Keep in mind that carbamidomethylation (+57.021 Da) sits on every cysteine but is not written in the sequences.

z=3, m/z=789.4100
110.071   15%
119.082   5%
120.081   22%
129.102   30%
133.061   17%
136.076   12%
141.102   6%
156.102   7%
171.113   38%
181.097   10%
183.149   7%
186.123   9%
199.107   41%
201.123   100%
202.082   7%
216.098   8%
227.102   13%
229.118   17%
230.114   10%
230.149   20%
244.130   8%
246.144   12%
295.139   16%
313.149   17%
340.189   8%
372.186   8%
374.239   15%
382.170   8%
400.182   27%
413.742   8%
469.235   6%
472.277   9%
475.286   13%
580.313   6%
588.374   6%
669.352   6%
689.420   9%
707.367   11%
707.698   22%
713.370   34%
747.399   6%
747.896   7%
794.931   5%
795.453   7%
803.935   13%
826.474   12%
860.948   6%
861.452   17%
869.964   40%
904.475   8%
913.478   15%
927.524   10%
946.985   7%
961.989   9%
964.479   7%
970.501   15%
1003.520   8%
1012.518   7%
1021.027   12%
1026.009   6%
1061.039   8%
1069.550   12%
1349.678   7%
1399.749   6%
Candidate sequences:
* DIPTNSPELEETLTHTITKLN: 0.99
Calculated mass: 2365.2013 Da | Precursor neutral mass: 2365.208 Da | Order not shown by the fragments: D1-I2, P7-L9, E10-L13
Matched peaks: 110.07 is imm H | 133.06 is y1 | 171.11 is int. PT-CO | 181.10 is int. PT-H2O | 199.11 is int. PT | 201.12 is a2 | 202.08 is int. NS | 216.10 is int. TN | 227.10 is int. PE | 229.12 is b2 | 230.15 is int. TK | 246.14 is y2 | 295.14 is int. PTN-H2O | 313.15 is int. PTN | 374.24 is y3 | 400.18 is int. PTNS | 413.74 is y7^2 | 475.29 is y4 | 588.37 is y5 | 689.42 is y6 | 713.37 is y19^3 | 826.47 is y7 | 861.45 is y15-NH3^2 | 869.96 is y15^2 | 904.48 is y16-H2O^2 | 913.48 is y16^2 | 927.52 is y8 | 961.99 is y17-NH3^2 | 970.50 is y17^2 | 1012.52 is y18-NH3^2 | 1021.03 is y18^2 | 1061.04 is b19^2 | 1069.55 is y19^2 | 1399.75 is y12

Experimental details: Organism of origin: Homo sapiens. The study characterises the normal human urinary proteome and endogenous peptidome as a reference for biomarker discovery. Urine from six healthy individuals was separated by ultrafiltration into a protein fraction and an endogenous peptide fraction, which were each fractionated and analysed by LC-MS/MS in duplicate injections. Recorded for this sample: material: urine; clinical group: healthy; extract: protein fraction (ultrafiltration retentate, digested); fraction: fraction 3-5; method: LC-MS/MS, Q Exactive. The spectra were recorded with HCD fragmentation.